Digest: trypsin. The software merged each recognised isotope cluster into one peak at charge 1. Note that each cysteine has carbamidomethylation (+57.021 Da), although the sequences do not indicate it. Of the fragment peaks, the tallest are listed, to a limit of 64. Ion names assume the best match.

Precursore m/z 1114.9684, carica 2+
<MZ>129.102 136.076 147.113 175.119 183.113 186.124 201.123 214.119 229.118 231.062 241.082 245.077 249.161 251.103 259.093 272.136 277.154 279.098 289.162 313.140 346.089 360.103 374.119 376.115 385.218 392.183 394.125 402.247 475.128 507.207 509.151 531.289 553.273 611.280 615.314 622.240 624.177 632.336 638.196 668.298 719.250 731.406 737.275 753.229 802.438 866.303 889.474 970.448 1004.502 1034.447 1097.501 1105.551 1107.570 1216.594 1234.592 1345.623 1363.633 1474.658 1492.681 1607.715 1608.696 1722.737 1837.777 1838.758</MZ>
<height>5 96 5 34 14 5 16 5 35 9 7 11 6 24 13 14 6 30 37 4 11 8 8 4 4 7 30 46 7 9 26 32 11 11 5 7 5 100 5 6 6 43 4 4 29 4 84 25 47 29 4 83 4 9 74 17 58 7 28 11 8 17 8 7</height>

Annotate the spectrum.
{"175.119": "y1 +R", "289.162": "y2 +N", "402.247": "y3 +I", "531.289": "y4 +E", "632.336": "y5 +T", "731.406": "y6 +V", "802.438": "y7 +A", "889.474": "y8 +S", "1004.502": "y9 +D", "1105.551": "y10 +T", "553.273": "y10++", "1234.592": "y11 +E", "1363.633": "y12 +E", "1492.681": "y13 +E", "1607.715": "y14 +D", "1722.737": "y15 +D", "1837.777": "y16 +D", "229.118": "b2 +LD", "392.183": "b3 +Y", "507.207": "b4 +D", "622.240": "b5 +D", "866.303": "b7 +DE", "272.136": "y2-NH3", "385.218": "y3-NH3", "615.314": "y5-NH3", "1216.594": "y11-H2O", "1345.623": "y12-H2O", "1474.658": "y13-H2O", "719.250": "b6-H2O", "201.123": "a2", "231.062": "DD internal", "241.082": "EE-H2O internal", "245.077": "DE internal", "251.103": "DY-CO internal", "259.093": "EE internal", "279.098": "DY internal", "346.089": "DDD internal", "360.103": "DDE internal", "374.119": "DEE internal", "394.125": "DYD internal", "475.128": "DDDE internal", "509.151": "DYDD internal", "136.076": "immonium Y"}

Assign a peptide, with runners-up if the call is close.
LDYDDDEEETDSAVTEINR
Posterior probability: 0.99

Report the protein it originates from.
SFRICE_019526 (LOC118268857, A0A2H1VDG5, Spodoptera frugiperda), residues 694 to 712.

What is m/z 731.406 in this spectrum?
The m/z 731.406 peak is y6, meaning the last 6 residues (VTEINR), charge 1+.